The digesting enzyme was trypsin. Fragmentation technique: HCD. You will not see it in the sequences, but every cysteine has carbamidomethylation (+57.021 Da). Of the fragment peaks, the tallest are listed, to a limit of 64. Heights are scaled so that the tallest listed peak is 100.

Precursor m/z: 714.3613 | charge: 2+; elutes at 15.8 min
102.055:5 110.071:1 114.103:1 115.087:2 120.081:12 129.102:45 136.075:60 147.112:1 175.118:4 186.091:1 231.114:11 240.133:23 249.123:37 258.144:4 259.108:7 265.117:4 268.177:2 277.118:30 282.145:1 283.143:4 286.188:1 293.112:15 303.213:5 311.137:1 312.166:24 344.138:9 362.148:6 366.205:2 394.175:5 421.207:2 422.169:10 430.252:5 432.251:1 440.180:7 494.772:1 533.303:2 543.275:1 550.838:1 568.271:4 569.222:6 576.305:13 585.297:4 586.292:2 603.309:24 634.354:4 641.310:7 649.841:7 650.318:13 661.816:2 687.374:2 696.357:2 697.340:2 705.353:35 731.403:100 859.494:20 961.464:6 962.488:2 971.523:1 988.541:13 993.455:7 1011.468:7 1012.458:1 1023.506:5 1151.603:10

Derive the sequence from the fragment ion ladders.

With a charge of 2+, the precursor at m/z 714.3613 amounts to 1426.708 Da as a neutral molecule.

In the y series, reading runs from the C-terminus and begins at water plus a proton (19.018):
y1 147.112: +128.094 = K
y2 303.213: +156.101 = R
y3 432.251: +129.038 = E
y4 533.303: +101.052 = T
y5 634.354: +101.051 = T
y6 731.403: +97.049 = P
y7 859.494: +128.091 = K
y8 988.541: +129.047 = E
y9 1151.603: +163.062 = Y
Beyond the last y ion, up to the whole peptide (MH+): 276.11 = a gap that could be E + F

For the b series, read from the N-terminus and start from a proton (1.007):
b2 277.118: +276.111 = a gap that could be E + F
b3 440.180: +163.062 = Y
b4 569.222: +129.042 = E

Result: (276.111 Da)YEKPTTERK, incomplete where a mass is shown.

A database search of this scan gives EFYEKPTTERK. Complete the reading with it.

- EF: calculated 276.111, observed 276.111
The peptide's calculated mass is 1426.709 Da.

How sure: 99%
Ions assigned:
147.112  y1+ +K
303.213  y2+ +R
432.251  y3+ +E
533.303  y4+ +T
634.354  y5+ +T
731.403  y6+ +P
366.205  y6++
859.494  y7+ +K
430.252  y7++
988.541  y8+ +E
494.772  y8++
1151.603  y9+ +Y
576.305  y9++
649.841  y10++ +F
277.118  b2+ +EF
440.180  b3+ +Y
569.222  b4+ +E
641.310  b10++
129.102  y1-H2O+
286.188  y2-NH3+
259.108  b2-H2O+
422.169  b3-H2O+
102.055  a1+
249.123  a2+
705.353  precursor-H2O++
240.133  int(EK-H2O)
258.144  int(EK)
265.117  int(YE-CO)
283.143  int(FY-CO)
293.112  int(YE)
311.137  int(FY)
421.207  int(YEK)
568.271  int(FYEK)
585.297  int(PTTER)
120.081  immonium F
136.075  immonium Y